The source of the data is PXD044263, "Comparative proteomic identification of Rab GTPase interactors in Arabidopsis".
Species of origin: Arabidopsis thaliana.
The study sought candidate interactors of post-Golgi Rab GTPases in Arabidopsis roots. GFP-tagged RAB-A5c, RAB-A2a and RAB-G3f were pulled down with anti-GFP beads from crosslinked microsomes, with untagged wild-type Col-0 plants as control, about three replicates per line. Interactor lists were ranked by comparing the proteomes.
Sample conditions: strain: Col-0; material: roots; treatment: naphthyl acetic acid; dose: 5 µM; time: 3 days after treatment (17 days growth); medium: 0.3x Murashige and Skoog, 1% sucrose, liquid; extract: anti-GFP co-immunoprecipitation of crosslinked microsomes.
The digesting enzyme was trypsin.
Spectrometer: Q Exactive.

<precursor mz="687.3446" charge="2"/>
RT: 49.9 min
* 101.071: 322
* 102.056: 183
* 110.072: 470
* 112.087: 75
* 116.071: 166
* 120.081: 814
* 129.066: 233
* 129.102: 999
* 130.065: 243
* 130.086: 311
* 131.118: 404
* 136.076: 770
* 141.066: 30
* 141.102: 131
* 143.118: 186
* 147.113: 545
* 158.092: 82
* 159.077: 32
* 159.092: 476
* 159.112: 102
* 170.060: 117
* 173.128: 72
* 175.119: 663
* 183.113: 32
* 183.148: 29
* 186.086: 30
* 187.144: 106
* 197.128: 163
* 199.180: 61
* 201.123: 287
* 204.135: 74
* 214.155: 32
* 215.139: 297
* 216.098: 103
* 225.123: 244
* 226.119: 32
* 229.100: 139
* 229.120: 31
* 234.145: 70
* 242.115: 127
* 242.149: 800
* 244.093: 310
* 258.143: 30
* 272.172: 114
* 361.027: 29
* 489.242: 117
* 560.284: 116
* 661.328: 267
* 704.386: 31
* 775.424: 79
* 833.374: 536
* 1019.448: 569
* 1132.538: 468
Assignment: LQIWD[+57.0215]TAGQER, fairly confident
Molecular formula: C59H92N18O20
Calculated monoisotopic mass: 1372.6735 Da
Mass error: +0.8 ppm
Backbone bonds with an ion: 7 of 10
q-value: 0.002
Residues the ladder does not order: L1-Q2, G8-E10
Peak annotations: 242.149 -> b2, 175.119 -> y1, 1019.448 -> y8, 833.374 -> y7, 159.092 -> imm(W), 1132.538 -> y9, 101.071 -> imm(Q), 661.328 -> y6, 225.123 -> b2-NH3, 102.056 -> imm(E), 489.242 -> y4, 560.284 -> y5, 158.092 -> y1-NH3, 112.087 -> imm(R-NH3), 214.155 -> a2